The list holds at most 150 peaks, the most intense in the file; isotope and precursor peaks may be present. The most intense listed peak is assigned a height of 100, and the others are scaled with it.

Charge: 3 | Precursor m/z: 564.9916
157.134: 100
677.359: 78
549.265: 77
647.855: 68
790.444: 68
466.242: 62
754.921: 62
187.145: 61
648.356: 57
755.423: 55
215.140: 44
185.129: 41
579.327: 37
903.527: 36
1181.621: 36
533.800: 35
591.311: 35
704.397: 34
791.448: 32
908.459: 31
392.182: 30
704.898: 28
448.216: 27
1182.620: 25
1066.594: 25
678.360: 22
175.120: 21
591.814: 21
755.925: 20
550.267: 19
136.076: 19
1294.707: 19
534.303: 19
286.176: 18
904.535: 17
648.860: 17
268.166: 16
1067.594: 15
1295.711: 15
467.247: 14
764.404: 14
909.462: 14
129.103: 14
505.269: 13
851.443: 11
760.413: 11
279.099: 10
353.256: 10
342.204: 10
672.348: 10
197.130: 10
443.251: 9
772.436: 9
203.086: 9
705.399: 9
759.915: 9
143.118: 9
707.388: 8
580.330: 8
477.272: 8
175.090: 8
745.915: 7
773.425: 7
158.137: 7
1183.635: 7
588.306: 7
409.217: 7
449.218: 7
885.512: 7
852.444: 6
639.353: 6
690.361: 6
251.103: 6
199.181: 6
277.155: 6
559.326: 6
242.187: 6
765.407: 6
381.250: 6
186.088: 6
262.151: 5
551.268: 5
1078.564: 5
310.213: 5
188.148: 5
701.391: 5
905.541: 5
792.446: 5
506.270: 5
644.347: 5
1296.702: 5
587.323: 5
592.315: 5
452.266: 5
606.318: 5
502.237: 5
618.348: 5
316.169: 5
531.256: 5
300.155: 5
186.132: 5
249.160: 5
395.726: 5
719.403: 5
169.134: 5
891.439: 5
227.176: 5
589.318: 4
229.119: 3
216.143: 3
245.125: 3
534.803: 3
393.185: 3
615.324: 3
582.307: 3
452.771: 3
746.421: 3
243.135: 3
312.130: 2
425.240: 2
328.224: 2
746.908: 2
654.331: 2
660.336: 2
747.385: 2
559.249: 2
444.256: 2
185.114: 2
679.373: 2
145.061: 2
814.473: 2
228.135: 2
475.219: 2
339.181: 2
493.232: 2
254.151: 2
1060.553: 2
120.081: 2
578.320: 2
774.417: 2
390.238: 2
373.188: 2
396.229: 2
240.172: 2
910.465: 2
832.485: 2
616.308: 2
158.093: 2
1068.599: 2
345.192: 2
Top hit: ALTLLDYLLKTGSER
Conf.: 0.50
Next best: ALTLLDYLIKTGSER (0.50)
The sequence fits with Ile and with Leu.
Precursor neutral mass: 1691.953 Da
Fragment ions (best match):
136.076 → Y immonium
145.061 → int GS
157.134 → a2
158.093 → y1-NH3
158.137 → a2 isotope
175.120 → y1
185.129 → b2
186.132 → b2 isotope
187.145 → int LT-CO
188.148 → int LT-CO isotope
197.130 → int LT-H2O
199.181 → int LL-CO
215.140 → int LT
216.143 → int LT isotope
227.176 → int LL
229.119 → int LD
242.187 → int LK
249.160 → int YL-CO
251.103 → int DY-CO
268.166 → b3-H2O
277.155 → int YL
279.099 → int DY
286.176 → b3
310.213 → int LTL-H2O
328.224 → int LTL
339.181 → y6++
342.204 → int LLD
373.188 → y3-H2O
381.250 → b4-H2O
390.238 → int YLL
392.182 → int LDY
393.185 → int LDY isotope
395.726 → y7++
396.229 → y7++ isotope
443.251 → int TLLD
444.256 → int TLLD isotope
448.216 → y4
449.218 → y4 isotope
452.266 → y8++
452.771 → y8++ isotope
505.269 → int LLDY
506.270 → int LLDY isotope
531.256 → y5-H2O
533.800 → y9++
534.303 → y9++ isotope
534.803 → y9++ 2nd isotope
549.265 → y5
550.267 → y5 isotope
551.268 → y5 2nd isotope
582.307 → y10-H2O++
591.311 → y10++
591.814 → y10++ isotope
592.315 → y10++ 2nd isotope
647.855 → y11++
648.356 → y11++ isotope
648.860 → y11++ 2nd isotope
660.336 → y6-NH3
677.359 → y6
678.360 → y6 isotope
704.397 → y12++
704.898 → y12++ isotope
705.399 → y12++ 2nd isotope
745.915 → y13-H2O++
746.421 → y13-H2O++ isotope
754.921 → y13++
755.423 → y13++ isotope
755.925 → y13++ 2nd isotope
773.425 → y7-NH3
790.444 → b7
791.448 → b7 isotope
792.446 → b7 2nd isotope
885.512 → b8-H2O
903.527 → b8
904.535 → b8 isotope
905.541 → b8 2nd isotope
1066.594 → y9
1067.594 → y9 isotope
1068.599 → y9 2nd isotope
1181.621 → y10
1182.620 → y10 isotope
1294.707 → y11
1295.711 → y11 isotope

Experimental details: Sample organism: Homo sapiens. Digestion of the proteins employed trypsin. Peptide fragmentation: HCD.